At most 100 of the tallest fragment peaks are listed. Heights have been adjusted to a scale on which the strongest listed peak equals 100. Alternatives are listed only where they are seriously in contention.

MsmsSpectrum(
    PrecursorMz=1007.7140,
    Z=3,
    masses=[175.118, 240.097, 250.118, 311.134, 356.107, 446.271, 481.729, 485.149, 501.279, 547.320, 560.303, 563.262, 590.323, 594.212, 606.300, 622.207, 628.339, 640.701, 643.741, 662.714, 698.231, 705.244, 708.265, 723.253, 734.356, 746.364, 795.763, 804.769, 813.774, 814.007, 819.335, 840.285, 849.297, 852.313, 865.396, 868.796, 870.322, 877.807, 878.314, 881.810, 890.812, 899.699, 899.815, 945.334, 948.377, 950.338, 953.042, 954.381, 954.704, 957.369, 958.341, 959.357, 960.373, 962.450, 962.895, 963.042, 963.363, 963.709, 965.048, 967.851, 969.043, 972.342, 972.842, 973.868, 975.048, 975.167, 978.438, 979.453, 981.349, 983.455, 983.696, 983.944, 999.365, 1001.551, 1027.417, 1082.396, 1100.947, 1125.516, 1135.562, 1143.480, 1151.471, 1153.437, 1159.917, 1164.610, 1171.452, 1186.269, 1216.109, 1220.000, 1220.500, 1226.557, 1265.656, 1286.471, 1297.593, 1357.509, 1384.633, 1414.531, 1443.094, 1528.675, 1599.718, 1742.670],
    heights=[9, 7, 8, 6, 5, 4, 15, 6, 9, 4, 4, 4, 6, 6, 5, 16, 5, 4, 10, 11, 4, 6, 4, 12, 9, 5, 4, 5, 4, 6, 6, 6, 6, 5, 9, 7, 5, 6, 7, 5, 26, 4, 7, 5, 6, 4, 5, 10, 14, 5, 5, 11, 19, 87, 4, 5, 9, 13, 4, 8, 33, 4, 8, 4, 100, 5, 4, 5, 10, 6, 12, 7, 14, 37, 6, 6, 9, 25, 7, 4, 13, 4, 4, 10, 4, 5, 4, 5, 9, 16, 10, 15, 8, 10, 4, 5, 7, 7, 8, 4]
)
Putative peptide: S(ph)DEEHTFET(ph)ADAGSSATYPMQC(cam)SALR
Confidence: weak
Close rivals: S(ph)DEEHT(ph)FETADAGSSATYPMQC(cam)SALR (very weak); SDEEHT(ph)FET(ph)ADAGSSATYPMQC(cam)SALR (very weak)
Observed mass: 3020.120 Da
Ion assignments (best match): [(175.118, "y(1)"), (446.271, "y(4)"), (606.300, "y(5)"), (734.356, "y(6)"), (865.396, "y(7)"), (962.450, "y(8)"), (481.729, "y(8)^2+"), (1125.516, "y(9)"), (563.262, "y(9)^2+"), (1226.557, "y(10)"), (1297.593, "y(11)"), (1384.633, "y(12)"), (1528.675, "y(14)"), (1599.718, "y(15)"), (662.714, "b(11)-H3PO4^2+"), (698.231, "b(12)-H3PO4^2+"), (813.774, "b(15)-H3PO4^2+"), (849.297, "b(16)-H3PO4^2+"), (899.815, "b(17)-H3PO4^2+"), (981.349, "b(18)-H3PO4^2+"), (975.048, "precursor-H3PO4^3+")]

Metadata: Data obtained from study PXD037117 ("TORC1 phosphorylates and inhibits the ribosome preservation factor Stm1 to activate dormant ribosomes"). Organisms in this study: Saccharomyces cerevisiae and Homo sapiens. Sample details: extract: phosphopeptides (Fe(III)-IMAC enrichment). Instrument = Orbitrap Fusion Lumos.